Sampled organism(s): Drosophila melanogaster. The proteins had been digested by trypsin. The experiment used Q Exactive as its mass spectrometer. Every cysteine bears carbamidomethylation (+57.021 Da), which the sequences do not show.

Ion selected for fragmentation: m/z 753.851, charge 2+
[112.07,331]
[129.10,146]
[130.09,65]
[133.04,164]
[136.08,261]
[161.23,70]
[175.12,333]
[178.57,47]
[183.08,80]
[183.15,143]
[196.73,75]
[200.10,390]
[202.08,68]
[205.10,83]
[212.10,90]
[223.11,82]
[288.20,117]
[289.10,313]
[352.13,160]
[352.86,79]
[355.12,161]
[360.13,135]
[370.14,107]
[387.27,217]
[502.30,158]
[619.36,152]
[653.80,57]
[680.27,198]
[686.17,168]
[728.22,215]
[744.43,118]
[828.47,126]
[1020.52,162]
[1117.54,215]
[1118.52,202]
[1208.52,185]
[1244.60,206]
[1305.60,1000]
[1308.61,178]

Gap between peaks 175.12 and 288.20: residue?
Observed difference: 113.08. Matching residue: leucine or isoleucine (L/I). Residue mass: 113.08.

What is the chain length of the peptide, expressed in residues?
The peptide has 12 residues.

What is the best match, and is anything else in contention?
AQCQQM(ox)EIDVLR, probability 90%

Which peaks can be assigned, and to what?
imm(C(cam)) 133.04 | y1 175.12 | b2-17 183.08 | b2 200.10 | y2 288.20 | b3 360.13 | y3 387.27 | y4 502.30 | y6 744.43